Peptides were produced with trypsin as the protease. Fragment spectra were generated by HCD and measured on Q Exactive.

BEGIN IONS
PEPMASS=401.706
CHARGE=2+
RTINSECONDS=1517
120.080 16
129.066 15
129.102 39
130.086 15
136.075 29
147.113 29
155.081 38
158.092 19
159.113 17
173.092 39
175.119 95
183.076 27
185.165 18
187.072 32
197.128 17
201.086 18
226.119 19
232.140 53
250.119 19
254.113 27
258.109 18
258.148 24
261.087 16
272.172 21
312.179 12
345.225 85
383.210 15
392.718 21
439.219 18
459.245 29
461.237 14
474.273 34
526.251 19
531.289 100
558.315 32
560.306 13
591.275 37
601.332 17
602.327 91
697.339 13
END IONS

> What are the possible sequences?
{"EAAGELGR": "very strong"}

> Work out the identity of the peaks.
175.119  y1
232.140  y2
345.225  y3
474.273  y4
531.289  y5
602.327  y6
201.086  b2
158.092  y1-NH3
183.076  b2-H2O
254.113  b3-H2O
173.092  a2
129.066  int AG
187.072  int GE
258.109  int AGE

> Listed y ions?
y1, y2, y3, y4, y5 and y6.

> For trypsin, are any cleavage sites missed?
Zero.

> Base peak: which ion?
What appears at m/z 531.289 is y5, namely the last 5 residues (GELGR), charge 1+.